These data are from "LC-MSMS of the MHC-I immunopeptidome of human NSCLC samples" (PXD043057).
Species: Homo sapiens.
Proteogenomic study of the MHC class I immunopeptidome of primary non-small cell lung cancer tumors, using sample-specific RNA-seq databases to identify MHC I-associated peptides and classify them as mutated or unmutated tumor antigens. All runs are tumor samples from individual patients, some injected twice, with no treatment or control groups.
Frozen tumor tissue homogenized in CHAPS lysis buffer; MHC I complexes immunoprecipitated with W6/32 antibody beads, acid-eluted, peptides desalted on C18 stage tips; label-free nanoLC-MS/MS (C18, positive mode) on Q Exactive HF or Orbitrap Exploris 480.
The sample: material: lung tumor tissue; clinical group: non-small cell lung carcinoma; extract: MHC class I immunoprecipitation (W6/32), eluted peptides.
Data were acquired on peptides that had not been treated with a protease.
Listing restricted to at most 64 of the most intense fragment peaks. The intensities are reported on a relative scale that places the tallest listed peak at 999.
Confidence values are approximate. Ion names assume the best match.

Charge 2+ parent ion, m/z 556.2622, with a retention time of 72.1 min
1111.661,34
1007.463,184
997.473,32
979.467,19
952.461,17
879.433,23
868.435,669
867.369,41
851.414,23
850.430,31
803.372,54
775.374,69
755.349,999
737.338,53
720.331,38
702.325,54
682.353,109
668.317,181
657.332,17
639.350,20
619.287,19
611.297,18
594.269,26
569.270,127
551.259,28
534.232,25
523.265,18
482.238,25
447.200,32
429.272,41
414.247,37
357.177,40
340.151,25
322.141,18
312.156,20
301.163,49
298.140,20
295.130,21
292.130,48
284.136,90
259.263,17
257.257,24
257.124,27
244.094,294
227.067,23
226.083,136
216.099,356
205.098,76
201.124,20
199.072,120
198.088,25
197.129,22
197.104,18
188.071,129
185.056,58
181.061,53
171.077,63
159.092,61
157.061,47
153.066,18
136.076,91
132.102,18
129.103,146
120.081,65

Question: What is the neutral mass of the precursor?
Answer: 1110.510 Da, which is the difference m/z − 1.00728 multiplied by 2.

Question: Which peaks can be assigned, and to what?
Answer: {"imm Y": 136.076, "imm W": 159.092, "internal-IS": 201.124, "y1": 205.098, "a2": 216.099, "b2-H2O": 226.083, "b2-NH3": 227.067, "b2": 244.094, "y2": 292.130, "internal-SGR": 301.163, "b3-NH3": 340.151, "b3": 357.177, "internal-ISGR": 414.247, "y4-NH3": 594.269, "y4": 611.297, "b6": 657.332, "y5": 668.317, "y6-H2O": 737.338, "y6": 755.349, "b7-NH3": 803.372, "y7-H2O": 850.430, "y7-NH3": 851.414, "y7": 868.435, "y8-H2O": 979.467, "y8": 997.473}

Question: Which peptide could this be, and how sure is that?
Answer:
* NEISGRYSW, confident, 99%

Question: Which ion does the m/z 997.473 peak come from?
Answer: m/z 997.473 represents y8, namely the last 8 residues (EISGRYSW), charge 1+.

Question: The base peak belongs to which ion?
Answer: m/z 755.349 is identified as y6, representing the last 6 residues (SGRYSW), charge 1+.

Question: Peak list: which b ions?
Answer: b2, b3 and b6.

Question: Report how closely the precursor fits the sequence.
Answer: From the calculated m/z, 556.2620, an error of +0.4 ppm follows.